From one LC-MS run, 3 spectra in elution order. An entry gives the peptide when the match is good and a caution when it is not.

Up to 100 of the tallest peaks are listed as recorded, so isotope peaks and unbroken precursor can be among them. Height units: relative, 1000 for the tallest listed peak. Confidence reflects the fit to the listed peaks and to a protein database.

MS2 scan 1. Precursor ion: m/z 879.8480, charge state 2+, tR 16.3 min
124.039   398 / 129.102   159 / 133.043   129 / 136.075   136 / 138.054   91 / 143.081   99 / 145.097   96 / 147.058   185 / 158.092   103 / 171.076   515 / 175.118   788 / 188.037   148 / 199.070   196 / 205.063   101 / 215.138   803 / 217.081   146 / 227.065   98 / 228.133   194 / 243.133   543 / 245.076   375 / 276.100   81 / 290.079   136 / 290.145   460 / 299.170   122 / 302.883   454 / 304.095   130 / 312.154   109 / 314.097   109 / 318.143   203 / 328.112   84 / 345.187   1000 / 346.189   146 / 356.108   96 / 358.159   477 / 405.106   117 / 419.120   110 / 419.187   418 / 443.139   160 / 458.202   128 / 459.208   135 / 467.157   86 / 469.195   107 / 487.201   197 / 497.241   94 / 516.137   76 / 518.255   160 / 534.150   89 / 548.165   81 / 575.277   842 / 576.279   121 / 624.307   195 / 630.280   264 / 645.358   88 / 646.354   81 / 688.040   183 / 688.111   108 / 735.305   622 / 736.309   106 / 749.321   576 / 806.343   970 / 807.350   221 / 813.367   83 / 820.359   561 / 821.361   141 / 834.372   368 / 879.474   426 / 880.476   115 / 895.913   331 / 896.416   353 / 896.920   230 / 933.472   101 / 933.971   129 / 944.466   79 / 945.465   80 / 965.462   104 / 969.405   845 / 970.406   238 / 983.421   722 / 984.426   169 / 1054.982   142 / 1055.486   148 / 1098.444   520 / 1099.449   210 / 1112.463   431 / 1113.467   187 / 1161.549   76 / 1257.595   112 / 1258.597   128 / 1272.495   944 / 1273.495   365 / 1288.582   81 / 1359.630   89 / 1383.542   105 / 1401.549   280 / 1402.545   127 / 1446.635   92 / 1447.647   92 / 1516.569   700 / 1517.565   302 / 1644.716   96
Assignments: 175.12 -> y1, 290.15 -> y2, 419.19 -> y3, 518.26 -> y4, 575.28 -> y5, 749.32 -> y6, 820.36 -> y7, 983.42 -> y8, 1112.46 -> y9, 1272.50 -> y10, 1516.57 -> y12, 243.13 -> b2, 358.16 -> b3, 487.20 -> b4, 158.09 -> y1-NH3, 469.20 -> b4-H2O, 215.14 -> a2, 459.21 -> a4, 217.08 -> internal-ED-CO, 227.07 -> internal-ED-H2O, 245.08 -> internal-ED, 290.08 -> internal-EC[Carbamidomethyl], 405.11 -> internal-DEC[Carbamidomethyl], 419.12 -> internal-EC[Carbamidomethyl]E, 534.15 -> internal-EDEC[Carbamidomethyl], 133.04 -> immonium C(cam), 136.08 -> immonium Y, 576.28 -> y5 13C, 821.36 -> y7 13C, 984.43 -> y8 13C, 1113.47 -> y9 13C, 1273.50 -> y10 13C, 1517.57 -> y12 13C
Candidates, best first:
#1 LEDEC[Carbamidomethyl]EYAC[Propionamide]GVEDR	likely

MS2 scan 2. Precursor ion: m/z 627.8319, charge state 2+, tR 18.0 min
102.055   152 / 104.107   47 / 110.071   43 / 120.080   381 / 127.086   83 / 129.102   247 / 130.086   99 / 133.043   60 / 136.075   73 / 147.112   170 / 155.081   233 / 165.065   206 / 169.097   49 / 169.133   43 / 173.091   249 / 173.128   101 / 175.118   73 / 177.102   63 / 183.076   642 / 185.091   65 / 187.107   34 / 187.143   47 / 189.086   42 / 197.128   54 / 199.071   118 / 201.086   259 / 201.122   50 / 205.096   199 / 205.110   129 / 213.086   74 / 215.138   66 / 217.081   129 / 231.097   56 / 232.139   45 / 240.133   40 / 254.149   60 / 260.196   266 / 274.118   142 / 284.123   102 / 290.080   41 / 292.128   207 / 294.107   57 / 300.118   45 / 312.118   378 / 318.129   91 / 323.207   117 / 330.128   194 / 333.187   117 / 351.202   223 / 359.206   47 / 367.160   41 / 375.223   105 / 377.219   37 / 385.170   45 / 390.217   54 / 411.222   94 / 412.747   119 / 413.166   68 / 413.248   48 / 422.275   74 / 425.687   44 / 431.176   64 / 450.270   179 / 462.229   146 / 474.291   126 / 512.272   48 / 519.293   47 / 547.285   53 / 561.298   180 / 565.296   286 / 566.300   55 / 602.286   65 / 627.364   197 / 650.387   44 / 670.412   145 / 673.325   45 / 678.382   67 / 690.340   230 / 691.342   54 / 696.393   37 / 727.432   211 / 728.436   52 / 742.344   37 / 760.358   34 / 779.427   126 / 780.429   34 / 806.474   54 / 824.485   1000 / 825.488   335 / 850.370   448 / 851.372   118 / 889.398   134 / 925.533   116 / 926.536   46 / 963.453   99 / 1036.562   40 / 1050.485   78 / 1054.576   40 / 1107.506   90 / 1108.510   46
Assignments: 147.11 -> y1, 260.20 -> y2, 375.22 -> y3, 474.29 -> y4, 670.41 -> y6, 727.43 -> y7, 824.49 -> y8, 412.75 -> y8++, 925.53 -> y9, 1054.58 -> y10, 201.09 -> b2, 330.13 -> b3, 431.18 -> b4, 129.10 -> y1-H2O, 130.09 -> y1-NH3, 806.47 -> y8-H2O, 1036.56 -> y10-H2O, 183.08 -> b2-H2O, 312.12 -> b3-H2O, 413.17 -> b4-H2O, 173.09 -> a2, 254.15 -> internal-GPV, 300.12 -> internal-SET-H2O, 318.13 -> internal-SET, 351.20 -> internal-PGPV, 385.17 -> internal-ETPG, 411.22 -> internal-PVVD, 450.27 -> internal-PGPVV, 565.30 -> internal-PGPVVD, 102.06 -> immonium E, 413.25 -> y8++ 13C, 566.30 -> internal-PGPVVD 13C, 728.44 -> y7 13C, 825.49 -> y8 13C, 926.54 -> y9 13C
Candidates, best first:
#1 [Acetyl]-ASETPGPVVDLK	probable
Modifications: acetylation on the N-terminus | Intensity explained: 51%

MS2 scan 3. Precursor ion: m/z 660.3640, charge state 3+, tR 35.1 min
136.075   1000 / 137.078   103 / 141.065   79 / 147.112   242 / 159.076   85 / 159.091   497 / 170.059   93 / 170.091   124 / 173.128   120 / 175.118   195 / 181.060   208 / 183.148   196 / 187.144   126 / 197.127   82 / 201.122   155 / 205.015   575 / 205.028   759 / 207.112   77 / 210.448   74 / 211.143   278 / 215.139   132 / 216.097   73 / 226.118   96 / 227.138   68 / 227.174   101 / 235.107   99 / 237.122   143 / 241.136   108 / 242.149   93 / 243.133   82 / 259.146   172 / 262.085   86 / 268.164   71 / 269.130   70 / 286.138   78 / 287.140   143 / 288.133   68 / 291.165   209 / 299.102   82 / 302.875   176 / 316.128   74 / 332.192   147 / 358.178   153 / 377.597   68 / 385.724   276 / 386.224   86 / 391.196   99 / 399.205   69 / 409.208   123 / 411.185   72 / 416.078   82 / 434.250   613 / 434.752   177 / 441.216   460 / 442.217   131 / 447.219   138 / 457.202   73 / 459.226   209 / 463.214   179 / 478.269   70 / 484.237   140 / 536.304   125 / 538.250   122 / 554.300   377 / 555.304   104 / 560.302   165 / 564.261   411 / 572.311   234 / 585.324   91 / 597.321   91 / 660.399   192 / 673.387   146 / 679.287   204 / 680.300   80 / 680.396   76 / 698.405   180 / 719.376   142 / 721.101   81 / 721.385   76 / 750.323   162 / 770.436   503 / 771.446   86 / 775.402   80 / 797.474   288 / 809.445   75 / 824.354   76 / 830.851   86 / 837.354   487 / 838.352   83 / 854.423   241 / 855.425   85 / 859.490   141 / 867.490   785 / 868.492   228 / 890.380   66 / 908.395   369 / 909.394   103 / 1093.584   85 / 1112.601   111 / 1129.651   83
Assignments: 147.11 -> y1, 332.19 -> y4, 447.22 -> y5, 560.30 -> y6, 673.39 -> y7, 770.44 -> y8, 385.72 -> y8++, 867.49 -> y9, 434.25 -> y9++, 286.14 -> b2, 585.32 -> b5, 698.41 -> b6, 797.47 -> b7, 1112.60 -> b9, 201.12 -> y2-NH3, 680.40 -> b6-H2O, 536.30 -> internal-PPIID, 159.09 -> immonium W, 386.22 -> y8++ 13C, 434.75 -> y9++ 13C, 771.45 -> y8 13C, 868.49 -> y9 13C
Candidates, best first:
#1 [Acetyl]-KDSVLLVWEPPIIDGGAK	possible
#2 K[Acetyl]DSVLLVWEPPIIDGGAK	unlikely
The peaks do not settle the modification site.

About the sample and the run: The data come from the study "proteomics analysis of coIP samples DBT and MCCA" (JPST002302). The sample was prepared from Mus musculus. Experimental condition: genotype: wild type; treatment: anti-MCCA antibody pull-down. Peptides were generated by digestion with trypsin. Instrument: Q Exactive, HCD.